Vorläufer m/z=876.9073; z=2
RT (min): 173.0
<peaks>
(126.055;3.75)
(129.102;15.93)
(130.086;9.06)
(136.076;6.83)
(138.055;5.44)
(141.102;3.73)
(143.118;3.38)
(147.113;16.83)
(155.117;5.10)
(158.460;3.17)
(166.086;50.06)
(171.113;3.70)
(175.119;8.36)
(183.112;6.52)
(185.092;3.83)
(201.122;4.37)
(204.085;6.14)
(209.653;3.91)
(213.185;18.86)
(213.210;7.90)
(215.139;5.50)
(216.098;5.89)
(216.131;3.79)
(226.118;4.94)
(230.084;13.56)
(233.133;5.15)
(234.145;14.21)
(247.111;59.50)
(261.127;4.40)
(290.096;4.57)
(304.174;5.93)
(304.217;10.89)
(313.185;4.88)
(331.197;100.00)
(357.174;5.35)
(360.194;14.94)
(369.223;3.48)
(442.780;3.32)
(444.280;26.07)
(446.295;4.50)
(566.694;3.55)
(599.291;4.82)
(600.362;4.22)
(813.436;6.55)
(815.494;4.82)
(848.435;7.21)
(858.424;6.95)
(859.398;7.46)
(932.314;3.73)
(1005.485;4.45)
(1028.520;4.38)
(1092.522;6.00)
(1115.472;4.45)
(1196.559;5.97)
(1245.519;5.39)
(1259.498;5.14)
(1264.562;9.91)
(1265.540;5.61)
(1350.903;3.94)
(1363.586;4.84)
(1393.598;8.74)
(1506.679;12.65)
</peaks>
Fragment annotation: y1-H2O at 129.102; y1-NH3 at 130.086; y1 at 147.113; b2-CH4SO at 183.112; int PS at 185.092; y2-H2O at 216.131; int M(ox)L-CO at 233.133; y2 at 234.145; b2 at 247.111; int M(ox)L at 261.127; y3-H2O at 313.185; y3 at 331.197; b3 at 360.194; y4 at 444.280; y6 at 600.362; y8-H2O at 858.424; y9 at 1005.485; y10-CH4SO at 1028.520; y10 at 1092.522; b12-CH4SO at 1245.519; y12 at 1264.562; y13 at 1393.598; y14 at 1506.679
Top candidate: VM(ox)LEGDSEEM(ox)GVIPSK
Est. probability: 99%
Close rivals: none close
Modified residues: oxidation on M2 and oxidation on M10
Mass error: +2.4 ppm
Bonds covered: 10 of 15
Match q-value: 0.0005
Taxon: Callithrix jacchus
Observed mass: 1751.800 Da

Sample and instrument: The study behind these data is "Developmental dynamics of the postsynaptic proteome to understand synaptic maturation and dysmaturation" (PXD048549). The study's record names Callithrix jacchus and Mus musculus. Sample conditions: health: normal; time: adult; extract: postsynaptic density fraction. The proteins underwent trypsin digestion. Run on Q Exactive HF-X, fragmented with HCD.